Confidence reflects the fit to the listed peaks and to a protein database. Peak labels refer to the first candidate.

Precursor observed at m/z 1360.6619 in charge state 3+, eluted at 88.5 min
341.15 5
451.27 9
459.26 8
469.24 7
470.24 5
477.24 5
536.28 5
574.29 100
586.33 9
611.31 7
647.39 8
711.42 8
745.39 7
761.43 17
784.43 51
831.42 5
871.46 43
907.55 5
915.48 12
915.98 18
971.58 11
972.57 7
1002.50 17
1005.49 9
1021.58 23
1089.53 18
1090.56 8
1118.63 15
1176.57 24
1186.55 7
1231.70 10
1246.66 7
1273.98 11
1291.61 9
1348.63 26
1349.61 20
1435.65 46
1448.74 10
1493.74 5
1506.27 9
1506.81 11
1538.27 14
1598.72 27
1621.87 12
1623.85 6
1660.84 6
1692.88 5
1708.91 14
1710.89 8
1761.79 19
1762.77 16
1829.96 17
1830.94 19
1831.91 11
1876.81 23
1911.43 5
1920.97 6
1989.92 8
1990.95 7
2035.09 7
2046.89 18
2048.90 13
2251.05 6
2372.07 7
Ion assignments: 477.24 = y4; 574.29 = y5; 784.43 = y7; 871.46 = y8; 1002.50 = y9; 1089.53 = y10; 1176.57 = y11; 1291.61 = y12; 1348.63 = y13; 1435.65 = y14; 1598.72 = y15; 1761.79 = y16; 1876.81 = y17; 1989.92 = y18; 2046.89 = y19; 2372.07 = y22; 1186.55 = y22^2; 711.42 = b6; 907.55 = b8; 1021.58 = b9; 1118.63 = b10; 1231.70 = b11; 1621.87 = b14; 1708.91 = b15; 1920.97 = b17; 451.27 = int. PKPQ; 536.28 = int. PQPVN; 647.39 = int. PKPQPV
Best candidate: FIPKPQPVNPLFQDSPDLGLDYYSGDSSMSPLPSQSR - confident, 99%
Molecular formula: C183H275N45O59S; Mass error: +0.4 ppm; Explained intensity: 62%; Backbone bonds with an ion: 23 of 36; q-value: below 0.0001; From protein: Transcription factor Gibbin (Ahdc1, Q6PAL7); Protein positions: 1288-1324; Measured neutral mass: 4078.964 Da

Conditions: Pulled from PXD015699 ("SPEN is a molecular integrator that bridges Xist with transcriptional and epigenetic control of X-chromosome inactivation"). Organism of origin: Mus musculus. Cleaved with trypsin. MS instrument: Q Exactive HF-X | fragmentation: HCD.